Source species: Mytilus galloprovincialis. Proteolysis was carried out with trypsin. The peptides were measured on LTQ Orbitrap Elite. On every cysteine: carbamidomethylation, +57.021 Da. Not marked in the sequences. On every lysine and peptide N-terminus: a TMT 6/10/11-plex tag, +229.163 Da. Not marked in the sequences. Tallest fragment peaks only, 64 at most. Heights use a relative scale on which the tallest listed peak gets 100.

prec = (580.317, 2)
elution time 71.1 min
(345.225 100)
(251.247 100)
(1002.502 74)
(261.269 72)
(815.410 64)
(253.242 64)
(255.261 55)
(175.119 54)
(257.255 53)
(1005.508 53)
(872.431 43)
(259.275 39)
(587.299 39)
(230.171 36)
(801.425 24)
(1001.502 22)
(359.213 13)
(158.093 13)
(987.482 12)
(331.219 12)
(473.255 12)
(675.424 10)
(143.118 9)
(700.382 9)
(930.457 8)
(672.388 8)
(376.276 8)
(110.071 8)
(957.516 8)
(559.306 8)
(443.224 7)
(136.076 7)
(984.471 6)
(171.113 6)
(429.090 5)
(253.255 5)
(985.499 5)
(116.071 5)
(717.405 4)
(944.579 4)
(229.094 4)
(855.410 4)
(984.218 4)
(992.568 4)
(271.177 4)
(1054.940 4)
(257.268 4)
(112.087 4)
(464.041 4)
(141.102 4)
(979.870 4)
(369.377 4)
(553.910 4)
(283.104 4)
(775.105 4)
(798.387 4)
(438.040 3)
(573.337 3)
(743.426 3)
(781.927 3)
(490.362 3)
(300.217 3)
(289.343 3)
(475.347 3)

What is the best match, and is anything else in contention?
ENNLDGLR
Reliability: confident, 99%

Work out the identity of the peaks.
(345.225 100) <y3>
(251.247 100) <unknown>
(1002.502 74) <unknown>
(261.269 72) <unknown>
(815.410 64) <b5>
(253.242 64) <unknown>
(255.261 55) <unknown>
(175.119 54) <y1>
(257.255 53) <unknown>
(1005.508 53) <unknown>
(872.431 43) <b6>
(259.275 39) <unknown>
(587.299 39) <b3>
(230.171 36) <whole tag>
(801.425 24) <y7>
(1001.502 22) <unknown>
(359.213 13) <b1>
(158.093 13) <y1-NH3>
(987.482 12) <unknown>
(331.219 12) <a1>
(473.255 12) <b2>
(675.424 10) <unknown>
(143.118 9) <unknown>
(700.382 9) <b4>
(930.457 8) <unknown>
(672.388 8) <a4>
(376.276 8) <unknown>
(110.071 8) <unknown>
(957.516 8) <unknown>
(559.306 8) <a3>
(443.224 7) <y4-NH3>
(136.076 7) <unknown>
(984.471 6) <unknown>
(171.113 6) <unknown>
(429.090 5) <unknown>
(253.255 5) <unknown>
(985.499 5) <unknown>
(116.071 5) <unknown>
(717.405 4) <unknown>
(944.579 4) <unknown>
(229.094 4) <unknown>
(855.410 4) <b6-NH3>
(984.218 4) <unknown>
(992.568 4) <unknown>
(271.177 4) <y2-NH3>
(1054.940 4) <unknown>
(257.268 4) <unknown>
(112.087 4) <imm. R-NH3>
(464.041 4) <unknown>
(141.102 4) <unknown>
(979.870 4) <unknown>
(369.377 4) <unknown>
(553.910 4) <unknown>
(283.104 4) <unknown>
(775.105 4) <unknown>
(798.387 4) <b5-NH3>
(438.040 3) <unknown>
(573.337 3) <y5>
(743.426 3) <unknown>
(781.927 3) <unknown>
(490.362 3) <unknown>
(300.217 3) <unknown>
(289.343 3) <unknown>
(475.347 3) <unknown>

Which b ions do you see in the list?
b1, b2, b3, b4, b5 and b6.